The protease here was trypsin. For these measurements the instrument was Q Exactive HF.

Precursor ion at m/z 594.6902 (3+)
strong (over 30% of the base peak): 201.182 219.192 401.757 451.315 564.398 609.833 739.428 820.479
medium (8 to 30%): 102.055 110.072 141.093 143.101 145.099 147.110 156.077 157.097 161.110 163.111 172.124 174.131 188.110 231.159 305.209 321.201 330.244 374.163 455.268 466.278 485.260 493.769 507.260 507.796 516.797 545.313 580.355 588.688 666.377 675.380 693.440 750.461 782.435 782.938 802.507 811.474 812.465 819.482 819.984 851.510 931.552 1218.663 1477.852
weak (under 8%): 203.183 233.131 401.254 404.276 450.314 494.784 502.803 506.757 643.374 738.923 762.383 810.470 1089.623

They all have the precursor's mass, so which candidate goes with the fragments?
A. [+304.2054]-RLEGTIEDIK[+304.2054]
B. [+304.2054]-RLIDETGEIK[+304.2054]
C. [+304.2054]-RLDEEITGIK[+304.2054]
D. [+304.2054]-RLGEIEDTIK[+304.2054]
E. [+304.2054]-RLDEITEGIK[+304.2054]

B, which is [+304.2054]-RLIDETGEIK[+304.2054]. Compare the matched b and y ions: 6 for A, 16 for B, 6 for C, 7 for D and 11 for E.

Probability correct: 99%
Peak annotations: 451.315 [y1 +K[+304.2054]] | 564.398 [y2 +I] | 693.440 [y3 +E] | 750.461 [y4 +G] | 851.510 [y5 +T] | 231.159 [b1²⁺ +[+304.2054]-R] | 802.507 [b4 +LID] | 401.757 [b4²⁺] | 931.552 [b5 +E] | 466.278 [b5²⁺] | 516.797 [b6²⁺ +T] | 1089.623 [b7 +G] | 545.313 [b7²⁺] | 1218.663 [b8 +E] | 609.833 [b8²⁺] | 666.377 [b9²⁺ +I] | 507.796 [b6-H2O²⁺] | 588.688 [p-H2O³⁺] | 102.055 [imm(E)] | 305.209 [intact tag]